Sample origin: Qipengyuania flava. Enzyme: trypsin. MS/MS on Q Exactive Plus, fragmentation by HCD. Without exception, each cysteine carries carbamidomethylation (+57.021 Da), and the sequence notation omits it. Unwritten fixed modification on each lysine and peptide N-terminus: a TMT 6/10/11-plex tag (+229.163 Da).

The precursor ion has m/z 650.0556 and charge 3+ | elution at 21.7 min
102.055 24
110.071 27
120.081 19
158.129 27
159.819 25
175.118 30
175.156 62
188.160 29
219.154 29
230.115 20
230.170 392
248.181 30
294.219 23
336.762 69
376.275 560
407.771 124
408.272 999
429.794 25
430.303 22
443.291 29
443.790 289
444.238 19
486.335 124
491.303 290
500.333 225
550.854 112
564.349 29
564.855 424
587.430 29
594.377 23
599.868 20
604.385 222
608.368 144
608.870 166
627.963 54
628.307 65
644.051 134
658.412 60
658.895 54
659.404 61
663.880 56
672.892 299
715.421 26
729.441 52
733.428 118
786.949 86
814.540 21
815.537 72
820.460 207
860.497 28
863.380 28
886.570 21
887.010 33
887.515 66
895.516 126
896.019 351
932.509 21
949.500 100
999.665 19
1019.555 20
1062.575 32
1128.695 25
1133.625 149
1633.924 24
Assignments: 102.06 (immonium E) | 230.17 (tag ion) | 294.22 (b1²⁺) | 376.28 (y1) | 408.27 (b3²⁺) | 443.79 (b4²⁺) | 491.30 (y2) | 500.33 (b5²⁺) | 564.86 (b6²⁺) | 587.43 (b1) | 604.39 (y3) | 608.37 (b7²⁺) | 608.87 (b7²⁺ 13C) | 644.05 (prec-H2O³⁺) | 663.88 (b8-H2O²⁺) | 672.89 (b8²⁺) | 715.42 (y4-H2O) | 729.44 (b9²⁺) | 733.43 (y4) | 786.95 (b10²⁺) | 815.54 (b3) | 820.46 (y5) | 886.57 (b4) | 949.50 (y6) | 999.67 (b5) | 1062.58 (y7) | 1128.70 (b6) | 1133.63 (y8)
Interpretation: KIDALESEIDK (very strong)
Modifications: only the fixed ones
Molecular formula: C78[13C]12H153N16[15N]3O27
Monoisotopic mass: 1947.1497 Da
Error: -2.4 ppm
Cleavages seen: 9 of 10
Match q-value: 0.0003
Protein match: Phosphate-specific transport system accessory protein PhoU (phoU, A0A222EYP7)
Location: 55-65
Precursor neutral mass: 1947.145 Da
Order taken from the database: I2-D3